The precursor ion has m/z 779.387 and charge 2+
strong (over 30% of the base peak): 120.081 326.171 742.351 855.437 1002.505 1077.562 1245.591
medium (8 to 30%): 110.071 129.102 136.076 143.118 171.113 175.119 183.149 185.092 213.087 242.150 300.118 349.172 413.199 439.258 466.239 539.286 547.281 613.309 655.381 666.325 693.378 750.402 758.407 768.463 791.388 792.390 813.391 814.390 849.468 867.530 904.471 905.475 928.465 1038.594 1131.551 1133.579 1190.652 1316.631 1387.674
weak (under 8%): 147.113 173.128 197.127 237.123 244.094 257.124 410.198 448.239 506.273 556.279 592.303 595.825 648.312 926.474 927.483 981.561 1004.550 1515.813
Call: GIAANEFLEFGSFR, probability 99%
Modifications: none | Elemental formula: C72H104N18O21 | Matched intensity: 37% | Cleavages seen: 10 of 13 | Precursor neutral mass: 1556.759 Da
Fragment matches:
| m/z | ion |
|---|---|
| 120.081 | immonium F |
| 143.118 | a2 |
| 171.113 | b2 |
| 175.119 | y1 |
| 242.150 | b3 |
| 257.124 | int. AAN |
| 466.239 | y4 |
| 613.309 | y5 |
| 742.351 | y6 |
| 855.437 | y7 |
| 1002.505 | y8 |
| 1131.551 | y9 |
| 1245.591 | y10 |
| 1316.631 | y11 |
| 1387.674 | y12 |

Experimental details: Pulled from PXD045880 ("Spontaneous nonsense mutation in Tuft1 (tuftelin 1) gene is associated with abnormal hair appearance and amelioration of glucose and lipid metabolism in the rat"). The specimen is from Rattus norvegicus. Sample details: strain: BXH6 recombinant inbred; material: liver; genotype: Tuft1 nonsense mutant. enzyme=trypsin. Instrument: Orbitrap Exploris 480 (fragmentation by HCD).